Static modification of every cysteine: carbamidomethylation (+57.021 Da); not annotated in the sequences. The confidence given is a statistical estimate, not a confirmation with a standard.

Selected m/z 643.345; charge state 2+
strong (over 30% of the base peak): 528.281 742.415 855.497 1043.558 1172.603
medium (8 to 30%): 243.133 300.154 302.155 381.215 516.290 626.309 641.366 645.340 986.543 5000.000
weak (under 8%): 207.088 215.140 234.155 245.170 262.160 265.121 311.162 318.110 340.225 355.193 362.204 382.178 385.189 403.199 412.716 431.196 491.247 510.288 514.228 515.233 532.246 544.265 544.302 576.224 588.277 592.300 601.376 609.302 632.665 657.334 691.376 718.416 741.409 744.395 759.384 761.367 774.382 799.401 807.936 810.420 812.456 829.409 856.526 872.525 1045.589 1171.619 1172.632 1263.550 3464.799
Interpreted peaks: 381.215 = y3; 528.281 = y4; 641.366 = y5; 742.415 = y6; 855.497 = y7; 986.543 = y8; 1043.558 = y9; 1172.603 = y10; 243.133 = b2; 300.154 = b3; 431.196 = b4; 215.140 = a2; 403.199 = a4; 302.155 = internal-GMI; 318.110 = internal-EGM; 382.178 = internal-FFS
Peptide: LEGMITIFFSK
Chance of being right: 99%
Elemental formula: C61H96N12O16S | Monoisotopic mass: 1284.6788 Da | Bond coverage: 8 of 10 | Neutral mass: 1284.675 Da

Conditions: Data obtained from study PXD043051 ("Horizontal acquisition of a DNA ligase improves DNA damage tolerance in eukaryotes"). The sample was obtained from Adineta vaga. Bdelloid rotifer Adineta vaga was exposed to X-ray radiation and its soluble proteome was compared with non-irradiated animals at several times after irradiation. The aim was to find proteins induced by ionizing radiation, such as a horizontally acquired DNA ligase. Experimental condition: material: whole animal soluble protein extract. Proteolysis was carried out with trypsin. The mass spectrometer used for acquisition was timsTOF Pro.